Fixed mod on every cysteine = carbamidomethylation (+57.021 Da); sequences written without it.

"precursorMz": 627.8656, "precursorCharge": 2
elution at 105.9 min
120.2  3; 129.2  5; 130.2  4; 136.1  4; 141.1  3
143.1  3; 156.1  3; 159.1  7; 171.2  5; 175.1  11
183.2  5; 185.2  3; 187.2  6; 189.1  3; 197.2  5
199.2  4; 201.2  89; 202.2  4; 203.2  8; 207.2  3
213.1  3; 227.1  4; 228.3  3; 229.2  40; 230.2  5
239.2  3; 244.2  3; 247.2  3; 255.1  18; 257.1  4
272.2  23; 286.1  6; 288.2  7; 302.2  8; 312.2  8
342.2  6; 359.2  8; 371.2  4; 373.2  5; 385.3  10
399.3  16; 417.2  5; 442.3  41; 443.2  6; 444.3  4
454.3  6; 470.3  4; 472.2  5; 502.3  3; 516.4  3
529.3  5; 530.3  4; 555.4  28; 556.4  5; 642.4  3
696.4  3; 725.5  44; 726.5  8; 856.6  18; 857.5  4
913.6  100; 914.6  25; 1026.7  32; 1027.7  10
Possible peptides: {"DIIGMVALGLPR": 0.99}
Calculated mass: 1253.7166 Da | Explained intensity: 74% | Organism: Mycolicibacterium smegmatis | Order taken from the database: D1-I2, V6-A7
Fragment annotation:
120.2  3 [none]; 129.2  5 [none]; 130.2  4 [none]; 136.1  4 [none]; 141.1  3 [none]
143.1  3 [none]; 156.1  3 [none]; 159.1  7 [none]; 171.2  5 [none]; 175.1  11 [y1]
183.2  5 [none]; 185.2  3 [none]; 187.2  6 [none]; 189.1  3 [none]; 197.2  5 [none]
199.2  4 [none]; 201.2  89 [a2]; 202.2  4 [none]; 203.2  8 [none]; 207.2  3 [none]
213.1  3 [none]; 227.1  4 [none]; 228.3  3 [none]; 229.2  40 [b2]; 230.2  5 [none]
239.2  3 [none]; 244.2  3 [none]; 247.2  3 [none]; 255.1  18 [y2-NH3]; 257.1  4 [none]
272.2  23 [y2]; 286.1  6 [none]; 288.2  7 [none]; 302.2  8 [none]; 312.2  8 [none]
342.2  6 [b3]; 359.2  8 [none]; 371.2  4 [a4]; 373.2  5 [none]; 385.3  10 [y3]
399.3  16 [b4]; 417.2  5 [none]; 442.3  41 [y4]; 443.2  6 [y4 iso1]; 444.3  4 [none]
454.3  6 [none]; 470.3  4 [none]; 472.2  5 [none]; 502.3  3 [a5]; 516.4  3 [none]
529.3  5 [none]; 530.3  4 [b5]; 555.4  28 [y5]; 556.4  5 [y5 iso1]; 642.4  3 [none]
696.4  3 [none]; 725.5  44 [y7]; 726.5  8 [y7 iso1]; 856.6  18 [y8]; 857.5  4 [y8 iso1]
913.6  100 [y9]; 914.6  25 [y9 iso1]; 1026.7  32 [y10]; 1027.7  10 [y10 iso1]

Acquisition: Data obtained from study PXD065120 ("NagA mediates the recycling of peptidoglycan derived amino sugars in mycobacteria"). The sample analysed here came from Mycolicibacterium smegmatis. Sample details: material: whole cells; medium: Middlebrook 7H9; time: mid-exponential phase (OD600 0.8); genotype: wild type. The protease used was trypsin. Measurements were performed with Orbitrap Fusion as the instrument. Expect fragment mass errors of up to 0.5 m/z.